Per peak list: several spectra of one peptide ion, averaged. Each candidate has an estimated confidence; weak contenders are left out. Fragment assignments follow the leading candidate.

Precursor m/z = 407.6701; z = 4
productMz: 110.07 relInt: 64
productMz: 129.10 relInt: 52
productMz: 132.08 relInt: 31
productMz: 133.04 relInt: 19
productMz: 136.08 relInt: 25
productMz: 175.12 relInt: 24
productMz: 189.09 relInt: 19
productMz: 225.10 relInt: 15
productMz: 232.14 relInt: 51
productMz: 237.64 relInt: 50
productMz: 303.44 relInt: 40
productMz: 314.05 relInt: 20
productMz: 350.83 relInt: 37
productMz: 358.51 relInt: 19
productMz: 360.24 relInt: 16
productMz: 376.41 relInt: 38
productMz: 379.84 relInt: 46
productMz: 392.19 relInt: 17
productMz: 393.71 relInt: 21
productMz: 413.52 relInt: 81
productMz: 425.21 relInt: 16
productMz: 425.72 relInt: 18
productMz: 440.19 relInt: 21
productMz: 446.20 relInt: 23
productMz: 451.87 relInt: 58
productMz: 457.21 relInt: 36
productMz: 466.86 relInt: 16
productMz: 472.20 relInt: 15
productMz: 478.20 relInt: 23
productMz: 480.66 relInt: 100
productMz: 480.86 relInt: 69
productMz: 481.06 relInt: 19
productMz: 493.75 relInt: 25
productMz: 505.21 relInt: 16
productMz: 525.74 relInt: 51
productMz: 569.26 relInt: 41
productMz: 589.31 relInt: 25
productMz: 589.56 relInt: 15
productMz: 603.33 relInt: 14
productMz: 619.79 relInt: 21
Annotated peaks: 110.07 = imm. H | 133.04 = imm. C(cam) | 136.08 = imm. Y | 175.12 = y1+ | 189.09 = internal TS | 225.10 = internal SH | 232.14 = y2+ | 237.64 = y4++ | 350.83 = y8+++ | 360.24 = y3+ | 379.84 = y9+++ | 413.52 = y10+++ | 425.21 = y7-CH4SO++ | 451.87 = y11+++ | 457.21 = y7++ | 493.75 = y8-CH4SO++ | 505.21 = y12+++ | 525.74 = y8++ | 569.26 = y9++ | 603.33 = y5+ | 619.79 = y10++
Shortlist: {"NC(+57.02)DTSHYM(+15.99)ENKGR": "very high, 99%"}
Modified residues: carbamidomethylation on C2 and oxidation on M8
Bond coverage: 11 of 12
Protein's organism: Escherichia coli

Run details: Species sampled: Escherichia coli. Spectra were acquired by HCD fragmentation.